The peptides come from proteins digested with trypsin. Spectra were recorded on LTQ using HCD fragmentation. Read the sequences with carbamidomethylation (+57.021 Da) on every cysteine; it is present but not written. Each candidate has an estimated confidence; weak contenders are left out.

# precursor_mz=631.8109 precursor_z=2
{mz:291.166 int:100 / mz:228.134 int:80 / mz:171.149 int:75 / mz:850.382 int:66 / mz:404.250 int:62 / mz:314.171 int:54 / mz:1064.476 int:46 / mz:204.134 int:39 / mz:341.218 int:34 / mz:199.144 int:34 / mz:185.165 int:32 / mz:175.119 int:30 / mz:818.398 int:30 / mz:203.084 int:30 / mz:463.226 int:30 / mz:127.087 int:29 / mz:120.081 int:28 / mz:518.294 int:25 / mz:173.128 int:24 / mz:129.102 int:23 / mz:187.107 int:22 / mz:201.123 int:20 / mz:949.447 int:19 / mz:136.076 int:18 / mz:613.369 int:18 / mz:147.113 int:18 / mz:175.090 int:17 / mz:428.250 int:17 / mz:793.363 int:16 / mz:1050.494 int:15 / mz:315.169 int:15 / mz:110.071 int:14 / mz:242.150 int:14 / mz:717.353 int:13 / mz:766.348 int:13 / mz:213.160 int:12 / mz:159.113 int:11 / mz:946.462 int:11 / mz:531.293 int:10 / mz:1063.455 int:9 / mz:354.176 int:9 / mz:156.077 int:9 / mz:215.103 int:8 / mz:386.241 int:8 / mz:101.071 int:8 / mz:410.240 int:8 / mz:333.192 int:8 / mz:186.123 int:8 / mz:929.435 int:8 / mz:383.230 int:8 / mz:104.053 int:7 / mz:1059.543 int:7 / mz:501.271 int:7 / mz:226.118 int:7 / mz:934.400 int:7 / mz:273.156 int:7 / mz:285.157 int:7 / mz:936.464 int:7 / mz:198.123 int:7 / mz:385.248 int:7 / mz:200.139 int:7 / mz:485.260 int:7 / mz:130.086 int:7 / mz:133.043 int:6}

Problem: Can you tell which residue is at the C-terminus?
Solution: Arginine, written R.

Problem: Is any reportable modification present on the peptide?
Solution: Negative.

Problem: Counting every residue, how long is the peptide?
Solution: 13 residues long.

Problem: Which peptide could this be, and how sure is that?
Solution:
#1 VVDVGCGIGGSSR, near certain

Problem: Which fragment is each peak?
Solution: 175.119 = y(1) +R, 463.226 = y(5), 793.363 = y(8) +CGI, 850.382 = y(9) +G, 949.447 = y(10) +V, 1064.476 = y(11) +D, 199.144 = b(2) +VV, 314.171 = b(3) +D, 171.149 = a(2), 228.134 = int(GIG), 285.157 = int(GIGG), 133.043 = immonium C(cam)